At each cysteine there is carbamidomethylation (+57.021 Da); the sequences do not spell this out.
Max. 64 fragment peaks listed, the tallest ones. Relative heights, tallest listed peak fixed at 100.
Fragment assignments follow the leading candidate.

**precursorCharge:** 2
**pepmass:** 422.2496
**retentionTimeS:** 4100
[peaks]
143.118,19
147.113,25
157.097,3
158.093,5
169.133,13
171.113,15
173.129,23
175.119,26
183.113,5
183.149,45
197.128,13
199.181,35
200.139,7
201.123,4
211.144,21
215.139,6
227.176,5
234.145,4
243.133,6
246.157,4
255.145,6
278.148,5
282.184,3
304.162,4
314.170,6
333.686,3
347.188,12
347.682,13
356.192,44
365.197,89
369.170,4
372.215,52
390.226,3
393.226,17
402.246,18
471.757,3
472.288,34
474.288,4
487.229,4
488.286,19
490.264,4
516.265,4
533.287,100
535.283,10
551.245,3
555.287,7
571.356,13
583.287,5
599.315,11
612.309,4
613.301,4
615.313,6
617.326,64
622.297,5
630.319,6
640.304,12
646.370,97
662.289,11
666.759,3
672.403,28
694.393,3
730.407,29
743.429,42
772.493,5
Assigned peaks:
y1: 175.119
y2: 304.162
y4: 488.286
y5: 617.326
y6: 730.407
b2: 227.176
y1-17: 158.093
y5-18: 599.315
a2: 199.181
Match: ILEAIER
Conf.: 65%
Alternatives: LLEEALR, 30%
Observed mass: 842.485 Da

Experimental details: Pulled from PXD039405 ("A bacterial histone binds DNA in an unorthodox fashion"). Conditions of this sample: organism: Bdellovibrio bacteriovorus; material: cells; extract: whole cell extract; method: Q Exactive, HCD, 120 min gradient. The digestion used trypsin. Tandem mass spectra were obtained by HCD.